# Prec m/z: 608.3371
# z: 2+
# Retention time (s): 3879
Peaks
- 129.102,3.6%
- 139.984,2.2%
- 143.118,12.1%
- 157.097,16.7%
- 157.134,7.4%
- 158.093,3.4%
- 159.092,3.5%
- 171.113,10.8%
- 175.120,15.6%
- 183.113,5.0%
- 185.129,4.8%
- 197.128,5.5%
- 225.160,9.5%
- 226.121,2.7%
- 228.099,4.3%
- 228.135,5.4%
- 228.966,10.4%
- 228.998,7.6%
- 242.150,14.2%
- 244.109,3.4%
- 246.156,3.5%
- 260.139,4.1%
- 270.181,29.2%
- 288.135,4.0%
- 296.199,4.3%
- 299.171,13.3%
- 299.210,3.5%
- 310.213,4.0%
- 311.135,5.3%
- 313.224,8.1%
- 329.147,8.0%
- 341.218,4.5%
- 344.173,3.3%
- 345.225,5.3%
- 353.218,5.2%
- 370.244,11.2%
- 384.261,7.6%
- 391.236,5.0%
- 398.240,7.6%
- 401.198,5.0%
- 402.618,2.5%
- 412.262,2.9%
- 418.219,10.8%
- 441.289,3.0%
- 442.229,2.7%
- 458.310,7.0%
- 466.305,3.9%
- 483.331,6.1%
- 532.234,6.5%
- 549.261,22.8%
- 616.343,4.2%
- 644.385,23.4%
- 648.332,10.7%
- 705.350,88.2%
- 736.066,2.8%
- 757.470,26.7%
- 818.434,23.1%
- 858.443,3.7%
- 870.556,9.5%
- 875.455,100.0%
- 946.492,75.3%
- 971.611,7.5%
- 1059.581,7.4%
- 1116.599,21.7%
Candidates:
1) VGLAGLGVMGWR (confidence 99%)
Calculated monoisotopic mass: 1214.6594 Da
Matched intensity: 72%
Bonds covered: 10 of 11
Precursor neutral mass: 1214.660 Da
Order not shown by the fragments: G10-W11
Peaks accounted for: 175.12 is y1 +R, 418.22 is y3 +GW, 549.26 is y4 +M, 648.33 is y5 +V, 705.35 is y6 +G, 818.43 is y7 +L, 875.46 is y8 +G, 946.49 is y9 +A, 1059.58 is y10 +L, 1116.60 is y11 +G, 157.10 is b2 +VG, 270.18 is b3 +L, 341.22 is b4 +A, 398.24 is b5 +G, 158.09 is y1-17, 344.17 is y2-17, 532.23 is y4-17, 129.10 is a2, 313.22 is a4, 370.24 is a5, 143.12 is internal-GL-28, 157.13 is internal-LA-28, 171.11 is internal-GL, 185.13 is internal-LA, 228.14 is internal-GLG, 242.15 is internal-GLA, 244.11 is internal-GW, 288.14 is internal-GVM, 299.17 is internal-GLAG, 159.09 is immonium W

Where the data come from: Sample details: organism: Metallosphaera javensis; material: whole cells; treatment: none (host monoculture). Digestion enzyme: trypsin. Data were collected with HCD fragmentation on Orbitrap Exploris 480.